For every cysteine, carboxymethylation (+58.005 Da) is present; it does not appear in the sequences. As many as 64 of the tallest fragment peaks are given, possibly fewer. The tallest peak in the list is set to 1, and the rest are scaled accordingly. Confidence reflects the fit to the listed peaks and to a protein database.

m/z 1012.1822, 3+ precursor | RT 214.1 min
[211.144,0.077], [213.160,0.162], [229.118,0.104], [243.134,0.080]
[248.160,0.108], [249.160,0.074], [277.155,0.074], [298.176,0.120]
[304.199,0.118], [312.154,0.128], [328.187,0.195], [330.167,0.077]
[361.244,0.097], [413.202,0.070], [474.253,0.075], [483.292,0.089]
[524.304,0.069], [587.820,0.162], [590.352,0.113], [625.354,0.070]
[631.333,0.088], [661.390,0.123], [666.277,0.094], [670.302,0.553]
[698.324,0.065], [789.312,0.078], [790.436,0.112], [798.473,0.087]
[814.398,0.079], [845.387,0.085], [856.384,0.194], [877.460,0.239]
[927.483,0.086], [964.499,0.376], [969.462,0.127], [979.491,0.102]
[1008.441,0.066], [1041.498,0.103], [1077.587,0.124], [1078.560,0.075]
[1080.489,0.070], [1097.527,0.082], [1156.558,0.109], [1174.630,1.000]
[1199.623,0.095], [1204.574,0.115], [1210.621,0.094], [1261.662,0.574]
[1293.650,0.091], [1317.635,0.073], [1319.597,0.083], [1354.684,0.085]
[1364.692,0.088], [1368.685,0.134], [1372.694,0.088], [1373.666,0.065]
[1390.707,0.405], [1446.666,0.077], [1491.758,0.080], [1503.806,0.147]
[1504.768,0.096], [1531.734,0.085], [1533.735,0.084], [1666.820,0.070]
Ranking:
1. VIDPVTGKPCAGTAYLESPLSSEATQLTK - high, 99%
Modified residues: only the fixed ones; Elemental formula: C132H216N32O47S; Error: +1.0 ppm; Bonds covered: 17 of 28; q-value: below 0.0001; Source protein: Small ribosomal subunit protein uS17m (MRPS17, F7GP74); Measured neutral mass: 3033.525 Da; Stretches of unproven order: V1-I2, P4-V5, G7-A14, T25-Q26, T28-K29
Assigned peaks:
211.144,internal PL
213.160,b2
229.118,internal ID
243.134,internal LE
248.160,y2
249.160,internal YL-CO
277.155,internal YL
298.176,internal PVT
312.154,internal DPV
328.187,b3
330.167,internal LES
361.244,y3
413.202,internal DPVT
483.292,internal PVTGK
524.304,b5
587.820,y11++
590.352,y5
625.354,b6
631.333,y12++
661.390,y6
790.436,y7
814.398,b16-NH3++
877.460,y8
964.499,y9
979.491,b19++
1077.587,y10
1174.630,y11
1261.662,y12
1368.685,b14
1372.694,y13-H2O
1373.666,y13-NH3
1390.707,y13
1503.806,y14
1531.734,b15

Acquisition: The study covers Callithrix jacchus and Mus musculus. Sample conditions: health: normal; time: adult; extract: postsynaptic density fraction. Proteolytic enzyme: trypsin. Which instrument and fragmentation? Q Exactive HF-X and HCD.